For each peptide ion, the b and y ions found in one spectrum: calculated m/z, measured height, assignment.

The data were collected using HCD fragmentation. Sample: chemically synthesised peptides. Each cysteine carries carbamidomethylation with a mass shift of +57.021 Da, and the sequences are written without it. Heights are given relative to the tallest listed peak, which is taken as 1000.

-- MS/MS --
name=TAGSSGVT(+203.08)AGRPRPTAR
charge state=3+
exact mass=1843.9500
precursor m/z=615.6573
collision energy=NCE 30
173.092:240[b2] 175.119:80[y1] 230.114:80[b3] 349.209:30[y6++] 444.257:30[y4] 491.289:30[y9++]
643.352:70[y10++] 721.397:190[y12++] 764.913:210[y13++] 808.429:140[y14++] 835.926:40[b16++] 836.940:1000[y15++]
872.458:100[y16++]

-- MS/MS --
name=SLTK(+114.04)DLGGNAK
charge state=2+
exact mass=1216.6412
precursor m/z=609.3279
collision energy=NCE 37
147.113:210[y1] 201.123:440[b2] 218.150:180[y2] 302.171:30[b3] 332.193:90[y3] 389.214:150[y4]
446.236:540[y5] 458.746:70[y8++] 509.270:230[y9++] 559.320:470[y6] 674.347:1000[y7] 916.485:360[y8]
1017.532:410[y9]

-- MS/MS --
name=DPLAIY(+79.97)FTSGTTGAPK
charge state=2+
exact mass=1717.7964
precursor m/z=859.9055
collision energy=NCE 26
147.113:30[y1] 213.087:160[b2] 244.166:380[y2] 315.203:60[y3] 326.171:600[b3] 372.224:80[y4]
397.208:960[b4] 473.272:50[y5] 510.292:320[b5] 574.320:50[y6] 631.341:170[y7] 661.805:180[y12++]
697.324:240[y13++] 718.373:230[y8] 753.322:270[b6] 753.866:70[y14++] 802.392:80[y15++] 819.421:300[y9]
900.390:120[b7] 966.489:410[y10] 1001.438:70[b8] 1088.470:20[b9] 1209.519:1000[y11] 1322.603:770[y12]
1393.640:530[y13] 1475.645:30[b14] 1506.724:30[y14]

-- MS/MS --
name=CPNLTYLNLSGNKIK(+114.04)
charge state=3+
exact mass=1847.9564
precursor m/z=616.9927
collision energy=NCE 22
258.091:20[b2] 261.156:230[y1] 337.203:10[y5++] 372.134:10[b3] 374.240:70[y2] 380.719:130[y6++]
437.261:120[y7++] 485.218:50[b4] 494.283:80[y8++] 502.335:50[y3] 550.825:40[y9++] 586.265:110[b5]
673.399:670[y5] 682.880:30[y11++] 738.369:20[b13++] 739.422:10[y12++] 749.329:320[b6] 760.431:1000[y6]
794.911:200[b14++] 796.444:30[y13++] 844.970:10[y14++] 862.413:230[b7] 873.515:150[y7] 976.456:610[b8]
987.558:80[y8] 1089.540:50[b9]

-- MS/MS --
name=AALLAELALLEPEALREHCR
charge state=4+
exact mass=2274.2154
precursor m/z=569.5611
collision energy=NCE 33
143.081:70[b2] 175.119:40[y1] 201.089:60[y4+++] 256.166:140[b3] 335.150:10[y2] 369.250:50[b4]
389.861:110[y9+++] 440.287:40[b5] 471.240:90[y7++] 472.209:30[y3] 535.762:60[y8++] 569.329:120[b6]
584.288:1000[y9++] 601.251:20[y4] 648.809:400[y10++] 682.413:90[b7] 705.351:600[y11++] 753.451:100[b8]
761.893:350[y12++] 797.412:280[y13++] 853.954:90[y14++] 866.535:30[b9] 918.475:50[y15++] 953.994:60[y16++]

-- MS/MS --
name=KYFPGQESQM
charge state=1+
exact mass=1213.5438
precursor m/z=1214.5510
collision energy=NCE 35
278.117:40[y2] 292.166:20[b2] 365.149:40[y3] 439.234:110[b3] 494.192:20[y4] 536.287:20[b4]
593.308:30[b5] 622.250:30[y5] 679.272:30[y6] 721.367:90[b6] 776.324:1000[y7] 850.409:110[b7]
923.393:250[y8] 937.441:50[b8] 1065.500:30[b9]

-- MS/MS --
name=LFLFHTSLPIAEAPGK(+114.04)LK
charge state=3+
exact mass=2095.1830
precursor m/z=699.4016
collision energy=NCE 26
147.113:20[y1] 260.197:10[y2] 261.160:50[b2] 328.708:230[y5++] 364.227:70[y6++] 374.244:20[b3]
428.748:10[y7++] 464.267:30[y8++] 480.271:30[b8++] 502.335:10[y3] 528.797:270[b9++] 559.356:50[y4]
569.335:190[y10++] 585.340:100[b10++] 620.858:170[b11++] 656.409:1000[y5] 685.379:150[b12++] 720.898:40[b13++]
727.446:220[y6] 759.419:20[b6] 788.446:20[y14++] 846.451:40[b7] 856.489:220[y7] 861.981:10[y15++]
918.523:30[y16++] 919.004:30[b16++] 927.526:270[y8] 959.535:290[b8] 992.057:10[y17++] 1040.610:40[y9]
1056.588:20[b9] 1137.663:30[y10] 1169.672:110[b10] 1240.709:50[b11] 1369.751:20[b12] 1440.789:40[b13]

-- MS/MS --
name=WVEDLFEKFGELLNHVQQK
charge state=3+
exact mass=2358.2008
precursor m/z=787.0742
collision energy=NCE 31
147.113:120[y1] 275.171:160[y2] 286.155:640[b2] 320.182:50[y5++] 377.204:80[y6++] 403.230:240[y3]
415.198:110[b3] 433.746:60[y7++] 490.288:90[y8++] 502.298:240[y4] 530.225:130[b4] 554.809:20[y9++]
583.320:40[y10++] 639.357:240[y5] 643.309:70[b5] 656.854:100[y11++] 690.827:20[b11++] 720.902:210[y12++]
753.400:390[y6] 785.423:170[y13++] 790.377:30[b6] 858.957:380[y14++] 866.484:200[y7] 915.499:210[y15++]
919.420:20[b7] 929.462:30[b15++] 973.013:250[y16++] 978.996:20[b16++] 979.568:140[y8] 1037.534:1000[y17++]
1043.026:40[b17++] 1087.068:250[y18++] 1107.055:40[b18++] 1108.611:50[y9] 1165.632:220[y10] 1194.583:20[b9]
1312.701:180[y11] 1380.647:30[b11] 1440.796:40[y12] 1569.838:20[y13]

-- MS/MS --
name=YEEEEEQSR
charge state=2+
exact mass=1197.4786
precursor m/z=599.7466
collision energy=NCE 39
175.119:242[y1] 262.151:176[y2] 293.113:396[b2] 390.210:286[y3] 422.156:33[b3] 519.252:374[y4]
648.295:461[y5] 777.337:472[y6] 906.380:1000[y7] 1035.422:385[y8]